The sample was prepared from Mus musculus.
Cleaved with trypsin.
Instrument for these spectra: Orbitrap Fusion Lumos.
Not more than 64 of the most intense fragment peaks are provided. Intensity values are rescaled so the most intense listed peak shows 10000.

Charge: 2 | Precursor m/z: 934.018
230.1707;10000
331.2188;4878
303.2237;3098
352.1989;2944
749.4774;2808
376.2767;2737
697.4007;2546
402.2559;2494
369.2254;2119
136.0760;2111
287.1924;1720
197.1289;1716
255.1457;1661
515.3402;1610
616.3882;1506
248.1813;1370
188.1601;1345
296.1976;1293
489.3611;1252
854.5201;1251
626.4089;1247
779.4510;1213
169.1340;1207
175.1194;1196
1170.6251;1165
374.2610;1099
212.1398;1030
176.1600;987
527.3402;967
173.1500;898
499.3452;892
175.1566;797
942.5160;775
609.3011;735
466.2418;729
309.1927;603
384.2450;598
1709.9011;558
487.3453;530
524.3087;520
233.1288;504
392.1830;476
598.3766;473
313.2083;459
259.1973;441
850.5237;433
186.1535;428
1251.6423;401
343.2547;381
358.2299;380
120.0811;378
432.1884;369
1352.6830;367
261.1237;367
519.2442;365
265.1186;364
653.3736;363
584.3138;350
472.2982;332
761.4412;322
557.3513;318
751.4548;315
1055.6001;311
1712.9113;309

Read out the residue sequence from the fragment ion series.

Precursor m/z 934.018, charge 2+, neutral mass 1866.021 Da.

From a start of water plus a proton (19.018), the y ions read from the C-terminal end:
y1 175.1194: +156.1016 = R
y3 369.2254: +194.1060 = perhaps P + P
y5 584.3138: +215.0884 = a gap consistent with N + T, or Q + S
y6 697.4007: +113.0869 = L/I
y ion 1251.6423: +554.2416 = residues not identified by this step
y ion 1352.6830: +101.0407 = T
MH+ exceeds the last y ion by 514.35, corresponding to residues not identified by this step

We read the b series from the N-terminus, starting from a proton (1.007):
b1 331.2188: +330.2115 = T with the terminal +229.16
b2 402.2559: +71.0371 = A
b3 515.3402: +113.0843 = L/I
b4 616.3882: +101.0480 = T
b5 779.4510: +163.0628 = Y
b6 942.5160: +163.0650 = Y
b7 1055.6001: +113.0841 = L/I
b8 1170.6251: +115.0250 = D

Partial sequence: (+229.16)-TALTYYLDL<gap 215.0884><gap 194.1060>R. L stands for leucine or isoleucine, which have the same mass.

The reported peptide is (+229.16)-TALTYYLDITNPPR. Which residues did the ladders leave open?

215.0884: TN, 215.091 by calculation
194.1060: PP, 194.106 by calculation
Calculated mass 1866.009 Da; observed 1866.021 Da.

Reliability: very high, 99%
Annotation: 136.0760 immonium Y; 175.1194 y(1); 230.1707 intact tag; 255.1457 y(2)-NH3; 265.1186 internal-TY; 303.2237 a(1); 331.2188 b(1); 352.1989 y(3)-NH3; 369.2254 y(3); 374.2610 a(2); 384.2450 b(2)-H2O; 392.1830 internal-YLD; 402.2559 b(2); 466.2418 y(4)-NH3; 487.3453 a(3); 515.3402 b(3); 584.3138 y(5); 598.3766 b(4)-H2O; 616.3882 b(4); 697.4007 y(6); 751.4548 a(5); 761.4412 b(5)-H2O; 779.4510 b(5); 942.5160 b(6); 1055.6001 b(7); 1170.6251 b(8); 1251.6423 y(10); 1352.6830 y(11)
Likely interfering peptide: (+229.16)-TPVVIDYTPYLK(+229.16) (2+), giving 376.2767 y(1); 489.3611 y(2); 527.3402 b(3); 626.4089 b(4); 749.4774 y(4); 850.5237 y(5); 854.5201 b(6)